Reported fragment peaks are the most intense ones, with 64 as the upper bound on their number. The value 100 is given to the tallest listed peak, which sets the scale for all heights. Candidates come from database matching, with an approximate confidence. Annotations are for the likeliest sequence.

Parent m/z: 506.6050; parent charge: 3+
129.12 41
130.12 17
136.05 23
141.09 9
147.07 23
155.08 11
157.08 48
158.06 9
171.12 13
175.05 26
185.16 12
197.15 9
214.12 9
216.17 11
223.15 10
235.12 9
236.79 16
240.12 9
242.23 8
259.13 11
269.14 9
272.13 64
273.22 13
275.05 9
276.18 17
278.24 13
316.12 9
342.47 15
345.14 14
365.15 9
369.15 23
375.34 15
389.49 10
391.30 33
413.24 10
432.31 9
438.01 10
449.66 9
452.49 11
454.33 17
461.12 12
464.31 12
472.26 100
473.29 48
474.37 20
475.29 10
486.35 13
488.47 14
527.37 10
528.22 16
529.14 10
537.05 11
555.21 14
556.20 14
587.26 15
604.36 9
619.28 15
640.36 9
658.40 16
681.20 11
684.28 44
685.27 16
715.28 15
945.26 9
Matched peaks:
mz,ion
157.08,a2 or y1-18
175.05,y1
185.16,b2
236.79,y4^2
259.13,y2-17
272.13,b3
276.18,y2
375.34,y3
472.26,y4
619.28,y5
658.40,b6 or y11-18^2
Top hit: ALSKEELQM[Oxidation]PVTR [99%]
Modifications: oxidation on M9
Mass error: +0.8 ppm
Protein: Katanin p60 ATPase-containing subunit A-like 1 (Katnal1, Q8K0T4)
Species: Mus musculus
Stretches of unproven order: A1-L2, K4-Q8

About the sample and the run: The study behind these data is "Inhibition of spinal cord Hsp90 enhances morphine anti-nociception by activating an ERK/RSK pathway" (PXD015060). organism=Mus musculus. Recorded for this sample: material: spinal cord lysate; extract: SDS-PAGE gel slice, in-gel trypsin digest. MS instrument: Orbitrap Fusion Lumos. Fragment tolerance: 0.5 m/z.